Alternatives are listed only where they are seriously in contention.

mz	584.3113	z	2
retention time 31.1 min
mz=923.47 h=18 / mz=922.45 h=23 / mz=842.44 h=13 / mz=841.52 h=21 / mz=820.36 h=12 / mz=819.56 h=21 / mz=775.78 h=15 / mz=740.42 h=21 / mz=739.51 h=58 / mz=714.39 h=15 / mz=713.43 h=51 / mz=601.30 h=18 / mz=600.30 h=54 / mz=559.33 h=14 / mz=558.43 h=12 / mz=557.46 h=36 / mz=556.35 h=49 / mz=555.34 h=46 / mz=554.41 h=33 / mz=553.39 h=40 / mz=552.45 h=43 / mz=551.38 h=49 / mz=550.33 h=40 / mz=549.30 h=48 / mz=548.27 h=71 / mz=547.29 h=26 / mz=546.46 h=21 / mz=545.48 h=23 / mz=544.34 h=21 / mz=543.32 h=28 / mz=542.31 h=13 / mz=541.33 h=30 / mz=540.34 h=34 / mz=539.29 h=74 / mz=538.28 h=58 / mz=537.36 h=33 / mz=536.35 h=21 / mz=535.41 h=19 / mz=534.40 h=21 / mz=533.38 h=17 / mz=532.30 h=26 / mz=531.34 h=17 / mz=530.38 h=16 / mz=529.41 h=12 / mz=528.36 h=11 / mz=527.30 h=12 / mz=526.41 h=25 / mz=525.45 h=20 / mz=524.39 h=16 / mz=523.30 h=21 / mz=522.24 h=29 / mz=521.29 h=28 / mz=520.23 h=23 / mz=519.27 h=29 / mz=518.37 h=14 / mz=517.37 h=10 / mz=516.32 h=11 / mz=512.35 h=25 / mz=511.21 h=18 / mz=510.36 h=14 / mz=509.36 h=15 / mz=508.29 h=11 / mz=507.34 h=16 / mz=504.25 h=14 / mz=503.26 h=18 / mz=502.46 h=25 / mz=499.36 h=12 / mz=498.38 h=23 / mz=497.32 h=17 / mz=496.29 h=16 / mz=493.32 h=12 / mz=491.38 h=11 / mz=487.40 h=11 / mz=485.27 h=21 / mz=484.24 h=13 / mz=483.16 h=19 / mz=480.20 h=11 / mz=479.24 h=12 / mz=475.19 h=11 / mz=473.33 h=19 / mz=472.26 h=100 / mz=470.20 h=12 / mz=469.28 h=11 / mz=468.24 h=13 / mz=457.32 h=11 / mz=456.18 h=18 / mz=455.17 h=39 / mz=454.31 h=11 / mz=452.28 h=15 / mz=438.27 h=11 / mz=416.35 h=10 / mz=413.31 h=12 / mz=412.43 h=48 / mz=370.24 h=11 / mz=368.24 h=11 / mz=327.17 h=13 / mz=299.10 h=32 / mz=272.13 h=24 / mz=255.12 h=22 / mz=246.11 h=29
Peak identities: 472.26 y4; 600.30 y5; 713.43 y6; 455.17 b3; 299.10 a2; 246.11 y2; 922.45 b7; 841.52 y7; 473.33 y4 M+1; 601.30 y5 M+1; 714.39 y6 M+1; 842.44 y7 M+1; 327.17 b2
Matches:
  YYQLKPEAR (confidence 99%)
Mods: none
Molecular formula: C54H82N14O15
Calculated mass: 1166.6084 Da
Precursor error: -0.3 ppm
Explained intensity: 18%
Bond coverage: 5 of 8
Protein match: L-2-hydroxyglutarate dehydrogenase, mitochondrial (TCDM_03536, V5DK53)
Location: 308-316
Neutral mass: 1166.608 Da
Order not shown by the fragments: P6-E7, A8-R9

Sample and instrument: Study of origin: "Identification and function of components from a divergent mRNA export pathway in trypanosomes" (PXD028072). Source organism: Trypanosoma cruzi Dm28c. Peptides were produced with trypsin as the protease. Spectra were acquired on LTQ Orbitrap XL ETD. Fragment tolerance: 0.5 m/z.